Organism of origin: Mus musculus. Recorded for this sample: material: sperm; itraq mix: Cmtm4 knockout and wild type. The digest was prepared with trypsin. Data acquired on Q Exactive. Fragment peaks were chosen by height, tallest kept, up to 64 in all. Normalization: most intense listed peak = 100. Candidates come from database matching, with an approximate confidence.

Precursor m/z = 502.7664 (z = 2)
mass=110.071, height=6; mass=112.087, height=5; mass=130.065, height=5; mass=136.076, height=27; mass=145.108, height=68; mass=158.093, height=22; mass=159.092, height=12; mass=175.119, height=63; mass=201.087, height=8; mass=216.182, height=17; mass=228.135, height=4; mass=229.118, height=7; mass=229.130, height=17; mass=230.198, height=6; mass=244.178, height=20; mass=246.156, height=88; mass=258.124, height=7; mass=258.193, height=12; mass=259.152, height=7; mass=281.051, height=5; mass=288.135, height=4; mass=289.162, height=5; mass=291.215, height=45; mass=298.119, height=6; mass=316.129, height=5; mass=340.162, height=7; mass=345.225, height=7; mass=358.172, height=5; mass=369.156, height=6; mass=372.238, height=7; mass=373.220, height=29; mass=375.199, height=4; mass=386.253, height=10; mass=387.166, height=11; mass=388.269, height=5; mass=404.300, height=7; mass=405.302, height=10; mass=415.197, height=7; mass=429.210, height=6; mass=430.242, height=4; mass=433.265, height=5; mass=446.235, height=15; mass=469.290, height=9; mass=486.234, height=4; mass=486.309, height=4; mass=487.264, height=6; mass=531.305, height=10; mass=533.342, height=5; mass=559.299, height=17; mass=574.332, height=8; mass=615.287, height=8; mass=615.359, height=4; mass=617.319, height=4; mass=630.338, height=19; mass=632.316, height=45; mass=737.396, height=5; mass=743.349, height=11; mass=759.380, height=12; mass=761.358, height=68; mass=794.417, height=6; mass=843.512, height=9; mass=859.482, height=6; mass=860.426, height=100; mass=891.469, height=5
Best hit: [iTRAQ4plex]-VEWAEAR
Reliability: 99%
Modifications: an iTRAQ 4-plex tag on the N-terminus; Monoisotopic mass: 1003.5209 Da; Mass error: -2.6 ppm; Bond coverage: 6 of 6; Organism: Mus musculus; Neutral mass: 1003.518 Da; Order not shown by the fragments: none
Matched peaks: y1 175.119, y2 246.156, y3 375.199, y4 446.235, y5 632.316, y6 761.358, b1 244.178, b2 373.220, b3 559.299, b4 630.338, b5 759.380, y1-NH3 158.093, y2-NH3 229.130, y3-NH3 358.172, y4-NH3 429.210, y5-NH3 615.287, y6-H2O 743.349, a1 216.182, a2 345.225, a3 531.305, int AE 201.087, int WA 258.124, int EW-CO 288.135, int EW-H2O 298.119, int EW 316.129, int EWA-H2O 369.156, int EWA 387.166, imm(R-NH3) 112.087, imm(W) 159.092, tag ion 145.108